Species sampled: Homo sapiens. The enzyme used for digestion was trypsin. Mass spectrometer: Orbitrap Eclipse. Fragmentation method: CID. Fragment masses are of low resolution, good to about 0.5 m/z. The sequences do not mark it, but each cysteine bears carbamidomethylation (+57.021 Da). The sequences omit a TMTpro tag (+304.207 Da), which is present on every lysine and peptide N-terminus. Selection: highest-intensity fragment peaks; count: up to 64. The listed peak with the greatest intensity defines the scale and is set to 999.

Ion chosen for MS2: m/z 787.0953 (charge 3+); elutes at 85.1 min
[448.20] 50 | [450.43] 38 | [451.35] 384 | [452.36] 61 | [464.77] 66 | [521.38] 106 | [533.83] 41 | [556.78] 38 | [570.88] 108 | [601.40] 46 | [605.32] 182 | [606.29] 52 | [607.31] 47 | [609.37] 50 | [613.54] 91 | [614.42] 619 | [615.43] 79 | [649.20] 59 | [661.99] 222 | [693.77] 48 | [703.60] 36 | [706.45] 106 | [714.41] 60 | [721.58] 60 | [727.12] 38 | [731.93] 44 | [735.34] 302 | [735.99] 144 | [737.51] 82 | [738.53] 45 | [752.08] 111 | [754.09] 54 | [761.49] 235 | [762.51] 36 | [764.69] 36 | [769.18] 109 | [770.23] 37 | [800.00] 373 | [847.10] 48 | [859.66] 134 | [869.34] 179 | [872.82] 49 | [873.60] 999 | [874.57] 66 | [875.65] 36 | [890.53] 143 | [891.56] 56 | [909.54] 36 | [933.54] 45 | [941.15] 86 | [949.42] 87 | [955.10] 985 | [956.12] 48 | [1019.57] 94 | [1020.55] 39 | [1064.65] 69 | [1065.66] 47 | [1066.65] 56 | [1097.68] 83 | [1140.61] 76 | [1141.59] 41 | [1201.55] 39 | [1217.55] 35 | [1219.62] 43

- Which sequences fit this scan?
  HEEIDLVSLEEFYK, 99%

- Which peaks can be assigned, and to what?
  y1 at 451.35, y1 isotope at 452.36, b5^2+ at 464.77, b6^2+ at 521.38, b7^2+ at 570.88, b8-18^2+ at 605.32, y2 at 614.42, y2 isotope at 615.43, b9-18^2+ at 661.99, b10^2+ at 735.34, y3 at 761.49, y3 isotope at 762.51, b11^2+ at 800.00, b12^2+ at 873.60, y4 at 890.53, y4 isotope at 891.56, b13^2+ at 955.10, y5 at 1019.57, y5 isotope at 1020.55, b7 at 1140.61, b7 isotope at 1141.59, y7 at 1219.62

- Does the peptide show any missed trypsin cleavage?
  None.

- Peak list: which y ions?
  y1, y2, y3, y4, y5 and y7.

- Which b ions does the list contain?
  b5, b6, b7, b10, b11, b12 and b13.

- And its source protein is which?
  THO complex subunit 5 (THOC5, Q13769), residues 154 to 167.